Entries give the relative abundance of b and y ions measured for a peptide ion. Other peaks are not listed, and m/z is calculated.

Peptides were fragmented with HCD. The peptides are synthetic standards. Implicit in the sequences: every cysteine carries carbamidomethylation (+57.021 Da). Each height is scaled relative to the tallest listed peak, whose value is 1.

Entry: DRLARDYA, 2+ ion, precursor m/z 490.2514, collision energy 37
MZ=432.738|INT=1.00 <y7(2+)>
MZ=364.196|INT=0.75 <b6(2+)>
MZ=708.367|INT=0.55 <y6>
MZ=306.682|INT=0.37 <b5(2+)>
MZ=595.283|INT=0.31 <y5>
MZ=456.257|INT=0.19 <b4>
MZ=272.135|INT=0.11 <b2>
MZ=524.246|INT=0.10 <y4>
MZ=445.728|INT=0.09 <b7(2+)>
MZ=253.118|INT=0.07 <y2>
MZ=385.219|INT=0.05 <b3>

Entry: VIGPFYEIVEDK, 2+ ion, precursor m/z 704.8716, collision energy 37
MZ=262.140|INT=1.00 <y2>
MZ=490.251|INT=0.95 <y4>
MZ=895.441|INT=0.89 <y7>
MZ=603.335|INT=0.73 <y5>
MZ=213.160|INT=0.63 <b2>
MZ=391.182|INT=0.63 <y3>
MZ=732.377|INT=0.63 <y6>
MZ=1042.509|INT=0.48 <y8>
MZ=1196.583|INT=0.42 <y10>
MZ=147.113|INT=0.41 <y1>
MZ=570.285|INT=0.18 <y9(2+)>
MZ=270.181|INT=0.15 <b3>
MZ=806.408|INT=0.12 <b7>
MZ=1139.562|INT=0.09 <y9>
MZ=598.795|INT=0.02 <y10(2+)>
MZ=677.366|INT=0.02 <b6>
MZ=1309.667|INT=0.02 <y11>
MZ=514.302|INT=0.01 <b5>

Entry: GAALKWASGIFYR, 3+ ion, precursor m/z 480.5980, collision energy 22
MZ=656.364|INT=1.00 <y11(2+)>
MZ=485.251|INT=0.91 <y3>
MZ=655.356|INT=0.35 <y5>
MZ=620.846|INT=0.30 <y10(2+)>
MZ=842.452|INT=0.29 <b9>
MZ=564.303|INT=0.27 <y9(2+)>
MZ=129.066|INT=0.23 <b2>
MZ=742.388|INT=0.17 <y6>
MZ=338.182|INT=0.13 <y2>
MZ=698.398|INT=0.12 <b7>
MZ=200.103|INT=0.11 <b3>
MZ=243.129|INT=0.11 <y3(2+)>
MZ=999.505|INT=0.11 <y8>
MZ=598.335|INT=0.10 <y4>
MZ=299.671|INT=0.07 <y4(2+)>
MZ=371.698|INT=0.06 <y6(2+)>
MZ=785.430|INT=0.06 <b8>
MZ=813.425|INT=0.06 <y7>
MZ=313.187|INT=0.05 <b4>
MZ=955.536|INT=0.05 <b10>
MZ=421.730|INT=0.04 <b9(2+)>
MZ=627.361|INT=0.04 <b6>
MZ=175.119|INT=0.03 <y1>
MZ=328.182|INT=0.02 <y5(2+)>
MZ=349.703|INT=0.02 <b7(2+)>
MZ=393.219|INT=0.02 <b8(2+)>
MZ=478.272|INT=0.02 <b10(2+)>
MZ=441.282|INT=0.01 <b5>

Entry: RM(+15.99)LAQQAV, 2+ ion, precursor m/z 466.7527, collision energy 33
MZ=616.324|INT=1.00 <b5>
MZ=488.265|INT=0.96 <b4>
MZ=744.382|INT=0.51 <b6>
MZ=308.665|INT=0.50 <b5(2+)>
MZ=417.228|INT=0.41 <b3>
MZ=118.086|INT=0.33 <y1>
MZ=189.123|INT=0.30 <y2>
MZ=244.636|INT=0.30 <b4(2+)>
MZ=372.695|INT=0.16 <b6(2+)>
MZ=317.182|INT=0.15 <y3>
MZ=815.419|INT=0.14 <b7>
MZ=304.144|INT=0.08 <b2>
MZ=408.213|INT=0.08 <b7(2+)>

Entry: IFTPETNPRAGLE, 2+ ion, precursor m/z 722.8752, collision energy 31
MZ=542.275|INT=1.00 <y10(2+)>
MZ=1083.543|INT=0.96 <y10>
MZ=261.160|INT=0.59 <b2>
MZ=592.807|INT=0.51 <b11(2+)>
MZ=1184.591|INT=0.30 <y11>
MZ=362.207|INT=0.26 <b3>
MZ=857.448|INT=0.25 <y8>
MZ=642.357|INT=0.23 <y6>
MZ=986.490|INT=0.14 <y9>
MZ=756.400|INT=0.12 <y7>
MZ=148.060|INT=0.06 <y1>
MZ=1331.659|INT=0.04 <y12>
MZ=545.304|INT=0.01 <y5>

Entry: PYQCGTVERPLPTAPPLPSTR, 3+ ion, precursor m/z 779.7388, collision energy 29
MZ=975.017|INT=1.00 <y18(2+)>
MZ=1039.047|INT=0.81 <y19(2+)>
MZ=895.002|INT=0.55 <y17(2+)>
MZ=384.224|INT=0.45 <y7(2+)>
MZ=767.441|INT=0.44 <y7>
MZ=1120.578|INT=0.34 <y20(2+)>
MZ=261.123|INT=0.33 <b2>
MZ=389.182|INT=0.32 <b3>
MZ=670.388|INT=0.19 <y6>
MZ=1036.579|INT=0.16 <y10>
MZ=701.912|INT=0.15 <y13(2+)>
MZ=815.967|INT=0.14 <y15(2+)>
MZ=866.491|INT=0.13 <y16(2+)>
MZ=1031.525|INT=0.13 <b19(2+)>
MZ=766.433|INT=0.12 <y14(2+)>
MZ=651.319|INT=0.09 <b11(2+)>
MZ=1246.715|INT=0.08 <y12>
MZ=460.251|INT=0.07 <y4>
MZ=785.888|INT=0.07 <b14(2+)>
MZ=838.478|INT=0.07 <y8>
MZ=518.793|INT=0.06 <y10(2+)>
MZ=750.369|INT=0.06 <b13(2+)>
MZ=175.119|INT=0.05 <y1>
MZ=546.251|INT=0.05 <b9(2+)>
MZ=549.213|INT=0.05 <b4>
MZ=939.526|INT=0.05 <y9>
MZ=1301.631|INT=0.05 <b11>
MZ=1570.768|INT=0.05 <b14>
MZ=573.336|INT=0.02 <y5>
MZ=594.777|INT=0.02 <b10(2+)>
MZ=699.845|INT=0.02 <b12(2+)>
MZ=707.282|INT=0.02 <b6>
MZ=335.698|INT=0.01 <y6(2+)>
MZ=419.743|INT=0.01 <y8(2+)>

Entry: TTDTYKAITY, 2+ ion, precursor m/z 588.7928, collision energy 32
MZ=182.081|INT=1.00 <y1>
MZ=283.129|INT=0.83 <y2>
MZ=203.103|INT=0.81 <b2>
MZ=781.373|INT=0.46 <b7>
MZ=894.457|INT=0.24 <b8>
MZ=595.345|INT=0.21 <y5>
MZ=974.483|INT=0.21 <y8>
MZ=318.130|INT=0.16 <b3>
MZ=419.177|INT=0.14 <b4>
MZ=758.408|INT=0.12 <y6>
MZ=859.456|INT=0.11 <y7>
MZ=582.241|INT=0.10 <b5>
MZ=710.336|INT=0.07 <b6>
MZ=995.504|INT=0.05 <b9>
MZ=467.250|INT=0.03 <y4>
MZ=1075.531|INT=0.03 <y9>
MZ=391.190|INT=0.02 <b7(2+)>
MZ=447.732|INT=0.01 <b8(2+)>

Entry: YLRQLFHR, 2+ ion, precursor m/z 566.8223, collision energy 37
MZ=175.119|INT=1.00 <y1>
MZ=821.467|INT=0.34 <b6>
MZ=700.389|INT=0.29 <y5>
MZ=433.256|INT=0.19 <b3>
MZ=958.526|INT=0.18 <b7>
MZ=459.246|INT=0.17 <y3>
MZ=572.330|INT=0.15 <y4>
MZ=674.398|INT=0.15 <b5>
MZ=312.178|INT=0.13 <y2>
MZ=561.314|INT=0.09 <b4>
MZ=277.155|INT=0.08 <b2>
MZ=428.749|INT=0.06 <y6(2+)>
MZ=479.767|INT=0.05 <b7(2+)>
MZ=485.291|INT=0.04 <y7(2+)>
MZ=281.161|INT=0.02 <b4(2+)>

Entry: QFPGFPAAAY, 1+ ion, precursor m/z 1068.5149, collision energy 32
MZ=492.245|INT=1.00 <y5>
MZ=793.388|INT=0.57 <y8>
MZ=276.134|INT=0.17 <b2>
MZ=373.187|INT=0.15 <b3>
MZ=430.208|INT=0.15 <b4>
MZ=639.314|INT=0.12 <y6>
MZ=577.277|INT=0.11 <b5>
MZ=182.081|INT=0.10 <y1>
MZ=324.155|INT=0.09 <y3>
MZ=253.118|INT=0.05 <y2>
MZ=887.441|INT=0.04 <b9>
MZ=395.193|INT=0.03 <y4>
MZ=816.404|INT=0.03 <b8>
MZ=940.456|INT=0.02 <y9>
MZ=674.330|INT=0.01 <b6>
MZ=745.367|INT=0.01 <b7>

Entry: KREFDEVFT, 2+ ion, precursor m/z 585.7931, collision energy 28
MZ=904.452|INT=1.00 <b7>
MZ=267.134|INT=0.82 <y2>
MZ=452.730|INT=0.72 <b7(2+)>
MZ=526.264|INT=0.61 <b8(2+)>
MZ=805.384|INT=0.42 <b6>
MZ=120.066|INT=0.19 <y1>
MZ=403.196|INT=0.19 <b6(2+)>
MZ=1051.521|INT=0.16 <b8>
MZ=676.341|INT=0.15 <b5>
MZ=338.674|INT=0.08 <b5(2+)>
MZ=561.314|INT=0.04 <b4>
MZ=285.203|INT=0.03 <b2>
MZ=366.202|INT=0.02 <y3>
MZ=495.245|INT=0.01 <y4>

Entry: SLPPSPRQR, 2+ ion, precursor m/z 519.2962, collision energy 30
MZ=419.238|INT=1.00 <y7(2+)>
MZ=740.416|INT=0.10 <y6>
MZ=837.469|INT=0.07 <y7>
MZ=175.119|INT=0.04 <y1>
MZ=201.123|INT=0.04 <b2>
MZ=370.712|INT=0.04 <y6(2+)>
MZ=556.331|INT=0.03 <y4>
MZ=475.780|INT=0.01 <y8(2+)>

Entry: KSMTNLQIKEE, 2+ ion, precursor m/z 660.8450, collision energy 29
MZ=587.318|INT=1.00 <b10(2+)>
MZ=405.198|INT=0.91 <y3>
MZ=916.492|INT=0.84 <b8>
MZ=803.408|INT=0.51 <b7>
MZ=518.282|INT=0.30 <y4>
MZ=1192.588|INT=0.30 <y10>
MZ=1044.587|INT=0.26 <b9>
MZ=675.349|INT=0.23 <b6>
MZ=277.103|INT=0.16 <y2>
MZ=646.341|INT=0.14 <y5>
MZ=974.515|INT=0.14 <y8>
MZ=1105.556|INT=0.14 <y9>
MZ=216.134|INT=0.12 <b2>
MZ=562.265|INT=0.12 <b5>
MZ=148.060|INT=0.09 <y1>
MZ=759.425|INT=0.09 <y6>
MZ=873.468|INT=0.09 <y7>
MZ=402.208|INT=0.07 <b7(2+)>
MZ=448.222|INT=0.07 <b4>
MZ=338.178|INT=0.05 <b6(2+)>
MZ=347.175|INT=0.05 <b3>
MZ=522.797|INT=0.05 <b9(2+)>